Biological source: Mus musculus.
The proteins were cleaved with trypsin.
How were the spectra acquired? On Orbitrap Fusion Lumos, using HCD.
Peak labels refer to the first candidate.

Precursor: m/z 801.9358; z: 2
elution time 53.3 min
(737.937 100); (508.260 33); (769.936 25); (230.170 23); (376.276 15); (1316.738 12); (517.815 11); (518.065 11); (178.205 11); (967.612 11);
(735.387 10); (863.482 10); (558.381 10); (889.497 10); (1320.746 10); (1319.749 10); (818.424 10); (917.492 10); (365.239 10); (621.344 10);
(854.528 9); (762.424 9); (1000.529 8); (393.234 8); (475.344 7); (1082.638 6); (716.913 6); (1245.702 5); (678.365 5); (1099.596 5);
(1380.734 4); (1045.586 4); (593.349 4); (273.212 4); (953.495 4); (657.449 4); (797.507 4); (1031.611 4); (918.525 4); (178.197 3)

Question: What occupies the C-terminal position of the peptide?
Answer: K, that is, lysine.

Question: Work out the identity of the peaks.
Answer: 376.276 = y1 +K[TMT6plex], 475.344 = y2 +V, 393.234 = b1 +[TMT6plex]-Y, 508.260 = b2 +D, 621.344 = b3 +L, 678.365 = b4 +G, 735.387 = b5 +G, 558.381 = y3-CH4SO, 657.449 = y4-CH4SO, 918.525 = y7-CH4SO, 1031.611 = y8-CH4SO, 818.424 = b6-CH4SO, 917.492 = b7-CH4SO, 365.239 = a1, 593.349 = a3, 769.936 = prec-CH4SO++, 230.170 = tag ion

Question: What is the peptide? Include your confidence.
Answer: [TMT6plex]-YDLGGM[Oxidation]VM[Oxidation]VK[TMT6plex]
Est. probability: 99%